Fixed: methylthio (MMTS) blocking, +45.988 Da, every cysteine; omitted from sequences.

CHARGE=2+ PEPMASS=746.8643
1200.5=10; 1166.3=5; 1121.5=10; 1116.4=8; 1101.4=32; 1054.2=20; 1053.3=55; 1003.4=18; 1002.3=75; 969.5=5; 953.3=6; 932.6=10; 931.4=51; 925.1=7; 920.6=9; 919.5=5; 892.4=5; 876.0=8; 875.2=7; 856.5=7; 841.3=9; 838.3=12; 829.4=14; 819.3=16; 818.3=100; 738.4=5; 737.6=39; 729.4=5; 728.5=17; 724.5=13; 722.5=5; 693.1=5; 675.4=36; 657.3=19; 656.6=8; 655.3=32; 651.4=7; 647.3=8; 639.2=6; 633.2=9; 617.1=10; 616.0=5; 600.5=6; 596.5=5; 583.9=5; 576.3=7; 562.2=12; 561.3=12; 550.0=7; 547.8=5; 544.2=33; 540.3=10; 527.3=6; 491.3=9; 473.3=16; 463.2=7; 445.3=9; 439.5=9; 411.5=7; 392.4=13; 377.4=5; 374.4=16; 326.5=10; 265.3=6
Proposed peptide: EYVVALYDYTEK
Estimated confidence: 0.99
Modifications: none
Formula: C70H101N13O23
Theoretical neutral mass: 1491.7133 Da
Precursor mass error: +0.5 ppm
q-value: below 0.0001
From protein: SH3 domain-containing protein (BEMITA_LOCUS3371, A0A9P0CBB6)
Species: Bemisia tabaci
Residues the ladder does not order: E1-Y2, T10-K12
Assigned peaks: 540.3: y4, 655.3: y5 +D, 818.3: y6 +Y, 931.4: y7 +L, 1002.3: y8 +A, 1101.4: y9 +V, 1200.5: y10 +V, 491.3: b4, 562.2: b5 +A, 675.4: b6 +L, 838.3: b7 +Y, 953.3: b8 +D, 1116.4: b9 +Y, 473.3: b4-H2O, 544.2: b5-H2O, 657.3: b6-H2O, 463.2: a4, 647.3: a6, 737.6: prec-H2O++, 819.3: y6 M+1, 932.6: y7 M+1, 1003.4: y8 M+1

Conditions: In terms of species, the sample is from Bemisia tabaci. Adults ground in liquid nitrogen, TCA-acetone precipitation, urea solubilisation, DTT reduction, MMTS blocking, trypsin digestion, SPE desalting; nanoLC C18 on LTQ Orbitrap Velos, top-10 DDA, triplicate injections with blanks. Sample details: material: whole adult insects; medium: cotton seedlings. Protease used: trypsin. The instrument was LTQ Orbitrap Velos. Fragment masses are of low resolution, good to about 0.5 m/z.